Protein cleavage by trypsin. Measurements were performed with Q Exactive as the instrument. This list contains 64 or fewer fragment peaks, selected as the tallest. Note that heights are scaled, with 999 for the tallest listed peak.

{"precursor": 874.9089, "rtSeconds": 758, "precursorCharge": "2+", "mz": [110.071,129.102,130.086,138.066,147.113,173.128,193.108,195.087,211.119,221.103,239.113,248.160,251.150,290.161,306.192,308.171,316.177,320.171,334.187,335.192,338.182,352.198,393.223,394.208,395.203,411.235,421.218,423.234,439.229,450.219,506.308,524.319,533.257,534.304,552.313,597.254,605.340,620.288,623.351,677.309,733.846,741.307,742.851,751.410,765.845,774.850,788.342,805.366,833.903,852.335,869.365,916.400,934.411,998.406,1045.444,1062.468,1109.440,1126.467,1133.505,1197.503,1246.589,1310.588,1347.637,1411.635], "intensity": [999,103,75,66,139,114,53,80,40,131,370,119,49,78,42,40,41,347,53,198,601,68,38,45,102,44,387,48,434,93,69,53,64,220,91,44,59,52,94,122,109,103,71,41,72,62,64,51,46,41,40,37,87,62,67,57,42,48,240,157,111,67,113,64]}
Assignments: immonium H at 110.071, b(3) at 338.182, b(4) at 439.229, b(4)-H2O at 421.218, internal-HT at 239.113, b(3)-H2O at 320.171, y(11)-CH4SO at 1133.505, b(5)-H2O at 534.304, y(3) at 335.192, y(11) at 1197.503, y(1) at 147.113, internal-HT-H2O at 221.103, y(7)-CH4SO at 677.309, y(2) at 248.160, a(2) at 173.128, y(13)-CH4SO at 1347.637, y(12)-CH4SO at 1246.589, y(7) at 741.307, y(1)-H2O at 129.102, b(6) at 623.351, y(4) at 450.219, b(5) at 552.313, y(9)-CH4SO at 934.411, y(1)-NH3 at 130.086, y(14)-H2O++ at 765.845, y(14)-CH4SO++ at 742.851, internal-LHT at 352.198, y(12) at 1310.588, y(5)-CH4SO at 533.257, y(13) at 1411.635, y(9) at 998.406, y(14)++ at 774.850, b(6)-H2O at 605.340, y(10)-CH4SO at 1062.468, internal-LHT-H2O at 334.187, a(5) at 524.319, y(6)-CH4SO at 620.288, y(8)-CH4SO at 805.366, internal-LH at 251.150, internal-HTIA at 423.234, y(10) at 1126.467, a(4) at 411.235, y(5) at 597.254, y(10)-NH3 at 1109.440, b(7) at 751.410, y(8)-NH3 at 852.335, y(8) at 869.365, internal-HT-CO at 211.119
Best hit: SLHTIAQEQGSM(+15.99)DSTK
Posterior probability: 99%
Mods: oxidation on M12
Precursor mass error: -0.8 ppm
Intensity explained: 87%
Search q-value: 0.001
Precursor neutral mass: 1747.803 Da